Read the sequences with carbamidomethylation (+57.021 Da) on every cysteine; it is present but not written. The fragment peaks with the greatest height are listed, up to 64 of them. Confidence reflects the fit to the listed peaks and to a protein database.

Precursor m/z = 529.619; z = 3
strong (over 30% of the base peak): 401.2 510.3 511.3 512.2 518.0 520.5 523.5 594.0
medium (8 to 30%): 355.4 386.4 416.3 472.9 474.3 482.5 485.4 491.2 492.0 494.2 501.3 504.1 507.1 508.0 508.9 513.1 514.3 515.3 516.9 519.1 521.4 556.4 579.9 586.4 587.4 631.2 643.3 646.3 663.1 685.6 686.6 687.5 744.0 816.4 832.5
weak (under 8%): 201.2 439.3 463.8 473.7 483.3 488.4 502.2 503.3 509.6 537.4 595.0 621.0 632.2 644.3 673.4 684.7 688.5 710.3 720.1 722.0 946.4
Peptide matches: {"GSSKLITEQELPER": "99%"}
Theoretical neutral mass: 1585.8312 Da
Bond coverage: 7 of 13
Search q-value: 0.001
Order not fixed by the main ion series: G1-S2, S3-I6, P12-R14
Labelled peaks:
| m/z | ion |
|---|---|
| 201.2 | y3++ |
| 386.4 | y6++ |
| 401.2 | y3 |
| 463.8 | b9-H2O++ |
| 472.9 | b9++ |
| 501.3 | y8++ |
| 514.3 | y4 |
| 523.5 | precursor-H2O+++ |
| 537.4 | b10++ |
| 586.4 | b6 |
| 594.0 | b11++ |
| 643.3 | y5 |
| 687.5 | b7 |
| 688.5 | b7 13C |
| 722.0 | y12++ |
| 816.4 | b8 |

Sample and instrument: Sample conditions: run type: standard; material: synthetic tryptic peptide pool. Spectra from Orbitrap Fusion ETD, fragmentation method CID. Expect fragment mass errors of up to 0.5 m/z. Origin: chemical peptide synthesis.